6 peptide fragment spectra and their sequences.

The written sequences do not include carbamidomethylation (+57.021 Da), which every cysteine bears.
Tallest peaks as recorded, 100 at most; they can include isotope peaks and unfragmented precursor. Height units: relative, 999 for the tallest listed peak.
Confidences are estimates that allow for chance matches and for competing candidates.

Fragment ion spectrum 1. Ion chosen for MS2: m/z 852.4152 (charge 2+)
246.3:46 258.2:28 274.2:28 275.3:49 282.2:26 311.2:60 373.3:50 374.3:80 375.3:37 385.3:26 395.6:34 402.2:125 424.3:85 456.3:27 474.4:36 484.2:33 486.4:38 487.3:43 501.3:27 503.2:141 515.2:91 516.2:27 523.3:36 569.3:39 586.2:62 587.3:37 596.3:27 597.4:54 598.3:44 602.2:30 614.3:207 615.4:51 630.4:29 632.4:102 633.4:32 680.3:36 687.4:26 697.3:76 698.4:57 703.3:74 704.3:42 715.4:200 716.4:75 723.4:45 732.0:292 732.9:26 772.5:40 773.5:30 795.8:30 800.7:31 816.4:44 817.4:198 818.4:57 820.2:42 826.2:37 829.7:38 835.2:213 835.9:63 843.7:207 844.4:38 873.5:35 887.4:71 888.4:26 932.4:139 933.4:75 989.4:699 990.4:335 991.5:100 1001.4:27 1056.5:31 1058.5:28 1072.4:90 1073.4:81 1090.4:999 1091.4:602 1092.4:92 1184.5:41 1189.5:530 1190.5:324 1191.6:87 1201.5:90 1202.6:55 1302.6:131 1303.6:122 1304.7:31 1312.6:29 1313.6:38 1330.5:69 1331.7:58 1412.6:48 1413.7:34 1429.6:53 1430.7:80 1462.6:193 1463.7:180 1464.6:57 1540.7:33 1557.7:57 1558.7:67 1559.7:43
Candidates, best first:
  LQCIVTGDNAEEVQK 99%
Molecular formula: C70H118N20O27S
Order taken from the database: L1-Q2
Fragment matches: 1090.4 y10, 989.4 y9, 1091.4 y10 iso1, 1189.5 y11, 990.4 y9 iso1, 1190.5 y11 iso1, 732.0 y13++, 614.3 b5, 843.7 prec-H2O++, 715.4 b6, 817.4 y7, 1462.6 y13, 1463.7 y13 iso1, 503.2 y4, 932.4 y8, 1302.6 y12, 402.2 b3, 1303.6 y12 iso1, 632.4 y5, 515.2 b4, 1072.4 b10, 1201.5 b11, 374.3 y3, 697.3 b6-H2O, 716.4 b6 iso1, 933.4 y8 iso1, 703.3 y6, 887.4 b8, 1330.5 b12, 1558.7 b14 iso1, 1331.7 b12 iso1, 818.4 y7 iso1, 1557.7 b14, 1202.6 b11 iso1, 597.4 b5-NH3, 1429.6 b13, 615.4 b5 iso1, 1412.6 b13-NH3, 487.3 a4, 704.3 y6 iso1, 1184.5 b11-NH3, 1313.6 b12-NH3, 1413.7 b13-NH3 iso1, 1540.7 b14-NH3, 633.4 y5 iso1, 1312.6 b12-H2O, 596.3 b5-H2O, 516.2 b4 iso1, 1001.4 b9, 888.4 b8 iso1, 687.4 a6

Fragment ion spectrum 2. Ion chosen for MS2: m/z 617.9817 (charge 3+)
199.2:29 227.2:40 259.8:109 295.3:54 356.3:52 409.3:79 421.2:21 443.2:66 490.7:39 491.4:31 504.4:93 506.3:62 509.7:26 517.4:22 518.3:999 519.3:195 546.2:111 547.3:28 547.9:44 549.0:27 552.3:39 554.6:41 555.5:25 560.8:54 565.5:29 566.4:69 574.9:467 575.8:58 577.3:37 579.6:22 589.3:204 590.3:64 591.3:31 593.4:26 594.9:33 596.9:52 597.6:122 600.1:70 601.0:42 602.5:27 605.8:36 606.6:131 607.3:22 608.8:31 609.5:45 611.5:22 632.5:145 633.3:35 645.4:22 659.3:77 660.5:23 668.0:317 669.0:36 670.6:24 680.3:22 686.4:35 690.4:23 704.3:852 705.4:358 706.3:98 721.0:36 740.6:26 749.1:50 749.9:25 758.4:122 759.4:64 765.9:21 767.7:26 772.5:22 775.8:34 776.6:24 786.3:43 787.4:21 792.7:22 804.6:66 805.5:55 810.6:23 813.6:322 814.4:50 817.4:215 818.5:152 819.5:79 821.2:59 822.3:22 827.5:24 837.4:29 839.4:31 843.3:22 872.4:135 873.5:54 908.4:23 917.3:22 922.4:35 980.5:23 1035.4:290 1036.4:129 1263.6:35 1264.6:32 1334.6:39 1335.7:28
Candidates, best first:
  IIESPAFNYLDAPVM(+15.99)R 99%
Molecular formula: C84H130N20O25S
Order taken from the database: P5-F7, V14-M15
Fragment matches: 518.3 y4, 704.3 y6, 574.9 b10++, 813.6 y14++, 668.0 b12++, 1035.4 b9, 817.4 y7, 589.3 y5, 519.3 y4 iso1, 632.5 b11++, 872.4 b8, 1036.4 b9 iso1, 758.4 b7, 259.8 y4++, 443.2 b4, 759.4 b7 iso1, 590.3 y5 iso1, 873.5 b8 iso1, 356.3 b3, 227.2 b2, 1334.6 b12, 1263.6 b11, 1264.6 b11 iso1, 839.4 b15++, 199.2 a2, 1335.7 b12 iso1, 980.5 y8, 421.2 y3

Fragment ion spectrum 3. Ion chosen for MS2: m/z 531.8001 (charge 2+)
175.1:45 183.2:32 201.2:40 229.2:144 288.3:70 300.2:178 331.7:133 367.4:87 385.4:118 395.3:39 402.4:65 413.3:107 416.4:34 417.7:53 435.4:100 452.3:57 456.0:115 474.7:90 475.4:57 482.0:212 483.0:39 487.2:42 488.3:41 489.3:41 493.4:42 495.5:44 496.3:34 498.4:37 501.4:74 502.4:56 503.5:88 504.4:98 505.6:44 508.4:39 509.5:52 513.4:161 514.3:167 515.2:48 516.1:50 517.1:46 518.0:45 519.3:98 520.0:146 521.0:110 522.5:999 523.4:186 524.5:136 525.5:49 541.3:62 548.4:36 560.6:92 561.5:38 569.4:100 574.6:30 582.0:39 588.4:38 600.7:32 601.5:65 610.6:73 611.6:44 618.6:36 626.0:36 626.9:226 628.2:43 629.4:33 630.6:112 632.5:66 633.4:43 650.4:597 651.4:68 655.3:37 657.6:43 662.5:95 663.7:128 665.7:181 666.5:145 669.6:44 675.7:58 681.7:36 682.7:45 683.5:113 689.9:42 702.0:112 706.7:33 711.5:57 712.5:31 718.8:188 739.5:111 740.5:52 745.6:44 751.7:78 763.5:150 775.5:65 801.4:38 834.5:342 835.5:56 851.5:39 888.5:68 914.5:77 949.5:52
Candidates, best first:
  LDALQSFIR 99%
Molecular formula: C48H79N13O14
Order taken from the database: none
Fragment matches: 650.4 y5, 834.5 y7, 300.2 b3, 513.4 a5, 763.5 y6, 229.2 b2, 413.3 b4, 435.4 y3, 288.3 y2, 888.5 b8, 651.4 y5 iso1, 632.5 y5-H2O, 775.5 b7, 541.3 b5, 835.5 y7 iso1, 949.5 y8, 175.1 y1, 201.2 a2, 395.3 b4-H2O

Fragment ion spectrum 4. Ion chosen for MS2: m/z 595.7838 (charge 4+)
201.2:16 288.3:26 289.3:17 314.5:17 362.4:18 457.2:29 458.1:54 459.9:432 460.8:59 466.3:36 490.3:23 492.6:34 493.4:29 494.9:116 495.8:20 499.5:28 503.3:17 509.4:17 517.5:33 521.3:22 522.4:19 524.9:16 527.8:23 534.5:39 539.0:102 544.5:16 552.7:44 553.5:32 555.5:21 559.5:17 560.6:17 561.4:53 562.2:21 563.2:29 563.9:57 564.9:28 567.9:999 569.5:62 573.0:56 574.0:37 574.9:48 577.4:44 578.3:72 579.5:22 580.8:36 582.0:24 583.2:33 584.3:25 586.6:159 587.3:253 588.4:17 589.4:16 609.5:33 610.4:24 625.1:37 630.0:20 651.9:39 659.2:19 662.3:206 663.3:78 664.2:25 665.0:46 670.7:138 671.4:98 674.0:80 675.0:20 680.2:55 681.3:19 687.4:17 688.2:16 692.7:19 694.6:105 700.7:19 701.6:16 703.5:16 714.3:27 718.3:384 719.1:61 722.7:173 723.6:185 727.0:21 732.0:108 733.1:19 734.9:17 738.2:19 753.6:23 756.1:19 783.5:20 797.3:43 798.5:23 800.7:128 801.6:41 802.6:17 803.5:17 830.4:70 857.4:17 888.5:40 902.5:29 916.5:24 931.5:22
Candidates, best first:
  EVAAGHDPEKELADSGFHDLSR 99%
Molecular formula: C101H154N30O37
Order taken from the database: E1-V2, G5-D7, P8-D14, S15-H18, D19-R22
Fragment matches: 567.9 y15+++, 459.9 y8++, 718.3 y20+++, 662.3 b7-H2O, 722.7 b14-H2O++, 670.7 y18+++, 732.0 b14++, 694.6 y19+++, 663.3 b7-H2O iso1, 680.2 b7, 490.3 y4, 681.3 b7 iso1

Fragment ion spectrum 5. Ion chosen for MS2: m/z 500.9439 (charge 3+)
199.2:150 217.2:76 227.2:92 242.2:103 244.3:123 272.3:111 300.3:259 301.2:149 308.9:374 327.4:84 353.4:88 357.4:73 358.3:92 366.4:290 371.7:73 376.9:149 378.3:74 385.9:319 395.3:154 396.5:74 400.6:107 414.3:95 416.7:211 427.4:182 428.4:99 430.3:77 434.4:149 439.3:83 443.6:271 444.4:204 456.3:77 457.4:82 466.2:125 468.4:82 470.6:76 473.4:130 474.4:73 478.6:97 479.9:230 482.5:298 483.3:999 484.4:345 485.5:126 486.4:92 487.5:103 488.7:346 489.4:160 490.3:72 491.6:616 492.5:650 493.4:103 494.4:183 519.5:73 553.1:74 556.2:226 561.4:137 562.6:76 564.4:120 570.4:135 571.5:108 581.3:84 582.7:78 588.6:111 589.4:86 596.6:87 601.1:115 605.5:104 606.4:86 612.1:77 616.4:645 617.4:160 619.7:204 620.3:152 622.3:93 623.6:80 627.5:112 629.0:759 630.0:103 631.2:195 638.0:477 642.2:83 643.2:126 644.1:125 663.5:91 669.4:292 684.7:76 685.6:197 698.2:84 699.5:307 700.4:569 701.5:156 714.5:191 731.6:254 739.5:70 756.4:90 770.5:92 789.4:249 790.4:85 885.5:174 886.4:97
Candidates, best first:
  ILEAELTDPSAITK 99%
Molecular formula: C66H113N15O24
Order taken from the database: E3-E5, S10-I12, T13-K14
Fragment matches: 616.4 y6, 491.6 b9++, 638.0 y12++, 308.9 y6++, 385.9 b7++, 669.4 b6, 366.4 y7++, 731.6 y7, 556.2 b5, 885.5 b8, 617.4 y6 iso1, 199.2 a2, 473.4 y9++, 627.5 b12++, 886.4 b8 iso1, 227.2 b2, 770.5 b7, 519.5 y5, 357.4 y7-H2O++

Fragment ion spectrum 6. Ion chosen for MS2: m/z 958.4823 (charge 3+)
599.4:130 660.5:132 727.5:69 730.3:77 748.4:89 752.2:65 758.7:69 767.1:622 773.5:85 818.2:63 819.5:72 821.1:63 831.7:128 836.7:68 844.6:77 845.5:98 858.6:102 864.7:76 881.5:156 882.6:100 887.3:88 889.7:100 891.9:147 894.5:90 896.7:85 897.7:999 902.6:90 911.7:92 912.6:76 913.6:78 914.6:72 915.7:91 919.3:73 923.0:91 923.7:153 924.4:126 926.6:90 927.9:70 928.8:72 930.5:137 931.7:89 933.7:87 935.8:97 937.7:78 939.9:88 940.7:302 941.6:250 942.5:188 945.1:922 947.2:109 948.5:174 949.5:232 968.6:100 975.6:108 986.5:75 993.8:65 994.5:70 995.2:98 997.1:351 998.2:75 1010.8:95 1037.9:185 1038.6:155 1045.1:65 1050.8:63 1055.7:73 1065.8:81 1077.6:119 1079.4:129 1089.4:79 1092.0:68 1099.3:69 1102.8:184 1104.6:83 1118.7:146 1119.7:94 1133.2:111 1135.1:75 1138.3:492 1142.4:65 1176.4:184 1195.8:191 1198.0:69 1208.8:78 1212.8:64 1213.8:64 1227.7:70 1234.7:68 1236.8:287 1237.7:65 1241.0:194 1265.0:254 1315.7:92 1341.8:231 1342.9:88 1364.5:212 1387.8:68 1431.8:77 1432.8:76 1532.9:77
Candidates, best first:
  IASVLDPNASPFEPFGQQSDLSNLQAK 90%
Molecular formula: C127H197N33O43
Order taken from the database: I1-L5, P7-A9, P11-F12, P14-Q18, S19-D20, S22-L24, Q25-A26
Fragment matches: 767.1 y14++, 1138.3 y21++, 997.1 y18++, 1265.0 b24++, 1341.8 b13, 1364.5 b26++, 1195.8 y22++, 881.5 b9, 660.5 y6, 599.4 b6, 831.7 y15++, 975.6 y9, 882.6 b9 iso1, 968.6 b10, 1342.9 b13 iso1, 773.5 y7, 1532.9 y14, 1212.8 b12

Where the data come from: Organism of origin: Magallana gigas. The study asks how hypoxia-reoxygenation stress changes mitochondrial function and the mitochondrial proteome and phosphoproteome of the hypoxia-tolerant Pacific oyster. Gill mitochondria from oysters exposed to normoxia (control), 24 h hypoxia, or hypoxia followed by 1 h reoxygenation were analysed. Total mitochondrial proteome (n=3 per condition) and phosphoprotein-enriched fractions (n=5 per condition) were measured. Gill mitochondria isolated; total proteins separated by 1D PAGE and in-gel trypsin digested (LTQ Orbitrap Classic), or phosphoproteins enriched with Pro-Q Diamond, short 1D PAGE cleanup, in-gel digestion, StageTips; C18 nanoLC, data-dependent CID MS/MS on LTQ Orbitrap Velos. Protease: trypsin. The fragment scans are low resolution (about ±0.5 m/z).